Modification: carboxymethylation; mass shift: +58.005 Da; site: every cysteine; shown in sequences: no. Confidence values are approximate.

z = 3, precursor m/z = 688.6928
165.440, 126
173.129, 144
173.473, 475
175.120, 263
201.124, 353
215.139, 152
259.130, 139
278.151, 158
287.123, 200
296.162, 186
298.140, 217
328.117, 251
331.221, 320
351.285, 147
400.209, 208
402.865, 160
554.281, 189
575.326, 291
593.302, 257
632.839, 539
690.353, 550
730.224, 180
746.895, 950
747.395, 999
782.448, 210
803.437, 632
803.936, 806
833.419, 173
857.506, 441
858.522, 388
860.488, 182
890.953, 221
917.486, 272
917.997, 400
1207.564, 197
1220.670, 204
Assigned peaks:
y1	175.120
y2	331.221
y10^2	575.326
y11^2	632.839
y12^2	690.353
y13^2	746.895
y14^2	803.437
y16^2	917.486
b3-H2O	328.117
b5-H2O	554.281
y13^2 M+1	747.395
y14^2 M+1	803.936
Leading candidate: ETDLLLDDSLVSLFGN[+0.9840]RR, 0.90
PTMs: deamidation on N16 | Error: +1.5 ppm | Cleavages seen: 8 of 17 | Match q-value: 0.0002 | From protein: Peroxiredoxin-5 (PRDX5, A0A8D0VPF4) | Taxon: Sus scrofa | Observed mass: 2063.057 Da

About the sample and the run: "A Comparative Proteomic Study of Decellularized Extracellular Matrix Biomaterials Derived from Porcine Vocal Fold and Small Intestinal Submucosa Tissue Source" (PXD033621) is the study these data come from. The sample was obtained from Sus scrofa. Recorded for this sample: material: vocal fold; treatment: decellularized. Proteins were cut into peptides with trypsin. Measured on Orbitrap Fusion.